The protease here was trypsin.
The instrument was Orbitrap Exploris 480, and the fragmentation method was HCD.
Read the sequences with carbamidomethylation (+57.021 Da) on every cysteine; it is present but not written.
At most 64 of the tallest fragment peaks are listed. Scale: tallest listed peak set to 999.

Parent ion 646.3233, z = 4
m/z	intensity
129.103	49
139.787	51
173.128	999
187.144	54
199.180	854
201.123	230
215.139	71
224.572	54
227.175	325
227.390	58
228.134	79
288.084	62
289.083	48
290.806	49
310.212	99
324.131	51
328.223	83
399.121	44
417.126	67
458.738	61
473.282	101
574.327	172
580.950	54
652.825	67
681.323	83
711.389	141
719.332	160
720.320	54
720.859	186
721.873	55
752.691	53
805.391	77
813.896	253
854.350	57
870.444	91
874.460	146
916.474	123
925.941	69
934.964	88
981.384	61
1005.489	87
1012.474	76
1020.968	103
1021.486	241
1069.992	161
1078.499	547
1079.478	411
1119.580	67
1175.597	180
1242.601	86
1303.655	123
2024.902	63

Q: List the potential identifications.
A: IITVDGDEIGEHQGLMYHTLGQR (prob. 0.99)

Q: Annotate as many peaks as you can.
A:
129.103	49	unknown
139.787	51	unknown
173.128	999	TV-CO internal
187.144	54	IT-CO internal
199.180	854	a2
201.123	230	TV internal
215.139	71	IT internal
224.572	54	unknown
227.175	325	b2
227.390	58	unknown
228.134	79	unknown
288.084	62	DGD internal
289.083	48	unknown
290.806	49	unknown
310.212	99	b3-H2O
324.131	51	GEH internal
328.223	83	b3
399.121	44	unknown
417.126	67	DGDE internal
458.738	61	unknown
473.282	101	y4
574.327	172	y5
580.950	54	unknown
652.825	67	unknown
681.323	83	unknown
711.389	141	y6
719.332	160	y19^3
720.320	54	unknown
720.859	186	y12^2
721.873	55	unknown
752.691	53	unknown
805.391	77	y14-NH3^2
813.896	253	y14^2
854.350	57	unknown
870.444	91	y15^2
874.460	146	y7
916.474	123	unknown
925.941	69	y16-H2O^2
934.964	88	y16^2
981.384	61	unknown
1005.489	87	y8
1012.474	76	y18-NH3^2
1020.968	103	y18^2
1021.486	241	unknown
1069.992	161	y19-NH3^2
1078.499	547	y19^2
1079.478	411	unknown
1119.580	67	unknown
1175.597	180	y10
1242.601	86	unknown
1303.655	123	y11
2024.902	63	unknown

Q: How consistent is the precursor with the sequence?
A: The expected m/z is 646.3221, making the error +1.8 ppm.

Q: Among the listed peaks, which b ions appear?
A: b2 and b3.

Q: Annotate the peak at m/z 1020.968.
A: Peak m/z 1020.968 -> y18^2: the last 18 residues (GDEIGEHQGLMYHTLGQR), charge 2+.